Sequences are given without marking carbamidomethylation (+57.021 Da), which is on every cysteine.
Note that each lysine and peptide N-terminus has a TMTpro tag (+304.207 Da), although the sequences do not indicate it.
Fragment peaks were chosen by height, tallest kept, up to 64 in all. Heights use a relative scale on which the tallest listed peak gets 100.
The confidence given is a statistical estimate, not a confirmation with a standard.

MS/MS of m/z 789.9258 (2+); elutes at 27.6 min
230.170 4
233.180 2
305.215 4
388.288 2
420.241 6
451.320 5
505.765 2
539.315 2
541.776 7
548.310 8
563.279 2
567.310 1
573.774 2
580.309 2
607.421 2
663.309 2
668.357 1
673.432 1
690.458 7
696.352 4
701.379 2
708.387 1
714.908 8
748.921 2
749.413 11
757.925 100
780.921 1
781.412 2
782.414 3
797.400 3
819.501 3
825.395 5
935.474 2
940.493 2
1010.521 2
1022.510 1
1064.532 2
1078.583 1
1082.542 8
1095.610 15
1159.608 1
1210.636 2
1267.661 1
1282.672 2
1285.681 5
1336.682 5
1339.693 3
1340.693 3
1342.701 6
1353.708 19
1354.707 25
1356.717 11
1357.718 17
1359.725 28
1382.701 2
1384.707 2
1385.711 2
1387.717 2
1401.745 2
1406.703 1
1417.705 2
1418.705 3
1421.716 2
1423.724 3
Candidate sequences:
1. DFEEM(ox)RK (fairly high)
Modifications: oxidation on M5 | Chemical formula: C56[13C]14H113N13[15N]4O21S | Calculated monoisotopic mass: 1577.8369 Da | Error: +0.1 ppm | Explained intensity: 45% | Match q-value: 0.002 | Source protein: Cytochrome c oxidase subunit 6C (Cox6c, Q9CPQ1) | Precursor neutral mass: 1577.837 Da | Order taken from the database: none
Explained peaks:
mz,ion
305.215,tag ion
420.241,b1
451.320,y1
539.315,a2
548.310,y6-CH4SO²⁺
567.310,b2
580.309,y6²⁺
607.421,y2
668.357,a3
690.458,y3-CH4SO
696.352,b3
757.925,p-CH4SO²⁺
780.921,p-H2O²⁺
781.412,p-NH3²⁺
797.400,a4
819.501,y4-CH4SO
825.395,b4
1064.532,b6-CH4SO
1095.610,y6-CH4SO
1159.608,y6

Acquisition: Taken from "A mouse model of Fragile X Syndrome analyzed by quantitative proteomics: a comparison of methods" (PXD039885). The sample under study is from Mus musculus. Sample conditions: material: cerebellum; tmt mix: wild type and Fmr1 knockout. The proteins underwent trypsin digestion. Instrument used: Orbitrap Eclipse. Fragmentation used: HCD.